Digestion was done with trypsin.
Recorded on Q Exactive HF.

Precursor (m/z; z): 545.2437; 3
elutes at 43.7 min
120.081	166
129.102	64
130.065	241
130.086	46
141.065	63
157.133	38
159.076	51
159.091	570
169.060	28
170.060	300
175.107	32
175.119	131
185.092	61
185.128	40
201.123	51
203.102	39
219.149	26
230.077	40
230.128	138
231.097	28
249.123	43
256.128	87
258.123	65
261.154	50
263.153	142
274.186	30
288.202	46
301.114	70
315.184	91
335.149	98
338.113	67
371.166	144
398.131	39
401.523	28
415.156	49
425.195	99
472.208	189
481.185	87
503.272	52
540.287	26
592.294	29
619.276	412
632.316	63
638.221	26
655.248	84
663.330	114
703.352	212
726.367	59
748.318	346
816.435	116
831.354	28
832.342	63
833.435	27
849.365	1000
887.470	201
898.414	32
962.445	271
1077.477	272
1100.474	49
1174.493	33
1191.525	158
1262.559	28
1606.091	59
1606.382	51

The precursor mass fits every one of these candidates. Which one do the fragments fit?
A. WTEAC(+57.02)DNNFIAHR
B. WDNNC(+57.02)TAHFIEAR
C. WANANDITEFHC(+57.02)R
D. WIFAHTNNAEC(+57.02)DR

Choice C, WANANDITEFHC(+57.02)R. Matching b and y ions: 1 for A, 1 for B, 11 for C and 1 for D.

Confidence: very strong, 99%
Peak annotations: 120.081 -> imm. F, 159.091 -> imm. W, 175.119 -> y1, 203.102 -> int(TE-CO), 230.077 -> int(ND), 230.128 -> a2, 231.097 -> int(TE), 258.123 -> b2, 301.114 -> int(AND), 335.149 -> y2, 371.166 -> int(ANAN), 415.156 -> int(NAND), 472.208 -> y3, 619.276 -> y4, 655.248 -> b6-NH3, 748.318 -> y5, 831.354 -> y6-H2O, 832.342 -> y6-NH3, 849.365 -> y6, 962.445 -> y7, 1077.477 -> y8, 1174.493 -> y9-NH3, 1191.525 -> y9, 1262.559 -> y10